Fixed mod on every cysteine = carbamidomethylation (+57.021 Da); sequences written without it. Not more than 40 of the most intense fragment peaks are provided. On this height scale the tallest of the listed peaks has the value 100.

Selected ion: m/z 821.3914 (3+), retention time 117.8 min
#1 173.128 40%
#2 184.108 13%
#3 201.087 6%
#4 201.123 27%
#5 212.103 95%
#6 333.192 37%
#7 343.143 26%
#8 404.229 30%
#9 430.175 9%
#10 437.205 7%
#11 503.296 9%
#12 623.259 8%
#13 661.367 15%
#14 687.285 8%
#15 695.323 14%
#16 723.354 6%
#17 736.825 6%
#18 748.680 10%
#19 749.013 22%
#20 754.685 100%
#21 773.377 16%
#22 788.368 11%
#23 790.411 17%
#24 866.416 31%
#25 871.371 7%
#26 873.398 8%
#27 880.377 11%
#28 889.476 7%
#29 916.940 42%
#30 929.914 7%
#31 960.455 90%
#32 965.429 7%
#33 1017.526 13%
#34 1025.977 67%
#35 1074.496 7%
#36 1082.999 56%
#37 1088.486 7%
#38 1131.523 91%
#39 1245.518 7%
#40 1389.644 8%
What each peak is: 173.128 [a(2)]; 184.108 [int. PN-CO]; 201.123 [b(2)]; 212.103 [int. PN]; 333.192 [y(2)]; 343.143 [int. PNM]; 404.229 [y(3)]; 430.175 [int. PNMS]; 503.296 [y(4)]; 661.367 [y(6)]; 695.323 [y(12)++]; 754.685 [y(19)+++]; 773.377 [y(13)++]; 788.368 [y(20)+++]; 790.411 [y(7)]; 866.416 [y(14)++]; 889.476 [y(8)]; 916.940 [y(15)++]; 960.455 [y(16)++]; 1017.526 [y(9)]; 1025.977 [y(17)++]; 1082.999 [y(18)++]; 1131.523 [y(19)++]; 1389.644 [y(12)]
Top candidate: VTPNMSTWRPCDQVESAVAWK
How sure: 0.99
Other contenders: none in contention
Error: +0.2 ppm
Matched intensity: 87%
Backbone bonds with an ion: 16 of 20
Stretches of unproven order: P10-D12, S16-A17, W20-K21

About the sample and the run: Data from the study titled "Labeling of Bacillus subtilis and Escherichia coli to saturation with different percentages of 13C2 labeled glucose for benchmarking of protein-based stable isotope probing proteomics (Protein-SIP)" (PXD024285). The study covers Escherichia coli and Bacillus subtilis subsp. subtilis 6051-HGW. Benchmark for protein-based stable isotope probing: Escherichia coli and Bacillus subtilis pure cultures were grown to saturation labeling with glucose in which 0 to 10% was replaced by single-carbon labeled 13C2 glucose (eight levels, triplicate cultures). Proteomes were measured to test algorithms estimating 13C content of peptides. Experimental condition: strain: K12; material: cells; medium: M9 minimal medium with glucose; treatment: glucose-2-13C labeling; dose: 0% 13C2 glucose (natural abundance). For digestion, trypsin was used. MS instrument: Q Exactive Plus | fragmentation: HCD.